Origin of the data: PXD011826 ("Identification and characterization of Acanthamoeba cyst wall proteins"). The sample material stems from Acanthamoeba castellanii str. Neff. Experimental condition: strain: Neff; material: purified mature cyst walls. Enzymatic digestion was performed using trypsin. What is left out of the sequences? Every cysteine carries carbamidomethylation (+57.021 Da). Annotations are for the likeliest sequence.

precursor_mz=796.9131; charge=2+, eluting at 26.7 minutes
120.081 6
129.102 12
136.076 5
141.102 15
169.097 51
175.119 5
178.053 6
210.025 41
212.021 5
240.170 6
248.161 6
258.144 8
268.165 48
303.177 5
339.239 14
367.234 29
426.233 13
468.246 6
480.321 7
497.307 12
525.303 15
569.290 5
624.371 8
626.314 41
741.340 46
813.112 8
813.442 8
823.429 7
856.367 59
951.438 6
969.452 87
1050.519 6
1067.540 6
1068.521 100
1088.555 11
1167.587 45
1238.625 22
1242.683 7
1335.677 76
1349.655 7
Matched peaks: 248.16 y2 +TK; 468.25 y4 +GY; 569.29 y5 +T; 626.31 y6 +G; 741.34 y7 +N(deam); 856.37 y8 +D; 969.45 y9 +I; 1068.52 y10 +V; 1167.59 y11 +V; 1238.63 y12 +A; 1335.68 y13 +P; 258.14 b3 +SGL; 426.23 b5 +PA; 525.30 b6 +V; 624.37 b7 +V; 129.10 y1-H2O; 951.44 y9-H2O; 497.31 a6; 141.10 internal PA-CO; 169.10 internal PA; 268.17 internal GLP; 367.23 internal PAVV; 480.32 internal PAVVI; 136.08 imm(Y)
Call: SGLPAVVIDN(deam)GTGYTK (99%)
Mods: deamidation on N10 | Chemical formula: C70H113N17O25 | Intensity explained: 83% | Bonds covered: 11 of 15 | Source protein: Actinrelated protein 3, putative (ACA1_396540, L8HDK5) | Organism: Acanthamoeba castellanii | Residues whose order the peaks leave open: S1-L3, G13-Y14, T15-K16